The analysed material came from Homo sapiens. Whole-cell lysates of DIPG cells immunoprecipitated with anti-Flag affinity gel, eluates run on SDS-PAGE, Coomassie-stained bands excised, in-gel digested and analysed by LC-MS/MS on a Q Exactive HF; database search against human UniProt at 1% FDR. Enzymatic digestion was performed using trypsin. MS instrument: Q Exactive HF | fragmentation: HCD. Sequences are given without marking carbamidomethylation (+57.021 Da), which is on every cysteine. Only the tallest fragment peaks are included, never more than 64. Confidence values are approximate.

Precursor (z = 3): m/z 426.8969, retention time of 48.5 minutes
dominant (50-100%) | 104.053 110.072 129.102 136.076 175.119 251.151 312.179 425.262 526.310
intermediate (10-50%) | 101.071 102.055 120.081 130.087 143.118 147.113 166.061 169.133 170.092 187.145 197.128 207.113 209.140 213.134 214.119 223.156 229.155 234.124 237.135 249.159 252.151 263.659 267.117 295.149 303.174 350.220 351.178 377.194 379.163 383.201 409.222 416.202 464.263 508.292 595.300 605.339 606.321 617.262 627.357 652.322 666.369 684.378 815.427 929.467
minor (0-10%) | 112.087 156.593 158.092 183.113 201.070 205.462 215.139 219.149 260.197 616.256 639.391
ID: LHVNMGTTLHR
Estimated confidence: firm
Chemical formula: C54H91N19O15S | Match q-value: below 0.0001 | From protein: Protein virilizer homolog (VIRMA, Q69YN4) | Residues: 989-999 | Protein's organism: Homo sapiens | Precursor neutral mass: 1277.669 Da
Fragment assignments: 104.053 (M immonium) | 110.072 (H immonium) | 112.087 (R-NH3 immonium) | 156.593 (y(2)^2) | 158.092 (y(1)-NH3) | 175.119 (y(1)) | 187.145 (internal-TL-CO) | 197.128 (internal-TL-H2O) | 209.140 (internal-HV-CO) | 213.134 (y(3)^2) | 214.119 (internal-VN) | 215.139 (internal-TL) | 223.156 (a(2)) | 237.135 (internal-HV) | 251.151 (b(2)) | 263.659 (y(4)^2) | 295.149 (y(2)-NH3) | 312.179 (y(2)) | 350.220 (b(3)) | 351.178 (internal-HVN) | 377.194 (b(7)^2) | 425.262 (y(3)) | 464.263 (b(4)) | 508.292 (y(4)-H2O) | 526.310 (y(4)) | 595.300 (b(5)) | 627.357 (y(5)) | 652.322 (b(6)) | 666.369 (y(6)-H2O) | 684.378 (y(6)) | 815.427 (y(7)) | 929.467 (y(8))